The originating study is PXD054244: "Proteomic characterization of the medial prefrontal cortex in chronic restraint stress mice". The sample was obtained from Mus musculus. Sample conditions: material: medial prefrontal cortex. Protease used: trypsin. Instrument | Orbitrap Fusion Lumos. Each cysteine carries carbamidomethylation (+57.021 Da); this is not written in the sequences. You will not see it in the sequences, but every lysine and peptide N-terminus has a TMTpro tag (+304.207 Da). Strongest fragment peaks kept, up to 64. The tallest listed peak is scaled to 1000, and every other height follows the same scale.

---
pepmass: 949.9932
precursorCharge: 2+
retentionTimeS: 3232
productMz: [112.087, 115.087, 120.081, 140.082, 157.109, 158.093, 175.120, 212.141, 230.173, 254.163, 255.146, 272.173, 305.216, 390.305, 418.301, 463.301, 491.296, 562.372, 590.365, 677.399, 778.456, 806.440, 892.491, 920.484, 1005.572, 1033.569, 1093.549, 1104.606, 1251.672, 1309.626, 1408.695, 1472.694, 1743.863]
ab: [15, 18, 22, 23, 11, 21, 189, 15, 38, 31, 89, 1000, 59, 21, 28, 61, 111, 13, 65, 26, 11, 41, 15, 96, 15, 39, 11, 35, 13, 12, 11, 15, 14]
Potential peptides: {"WVSENIAFFGGDPR": "99%"}
Elemental formula: C82[13C]7H128N20[15N]2O24 | Error: +3.7 ppm | Intensity explained: 92% | Bond coverage: 10 of 13 | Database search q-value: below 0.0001 | Neutral mass: 1897.972 Da
Identified fragments:
112.09	imm R-NH3
120.08	imm F
157.11	y1-H2O
158.09	y1-NH3
175.12	y1
254.16	y2-H2O
255.15	y2-NH3
272.17	y2
305.22	intact tag
463.30	a1
491.30	b1
562.37	a2
590.37	b2
677.40	b3
806.44	b4
892.49	a5
920.48	b5
1005.57	a6
1033.57	b6
1093.55	y10
1104.61	b7
1251.67	b8
1309.63	y12
1408.70	y13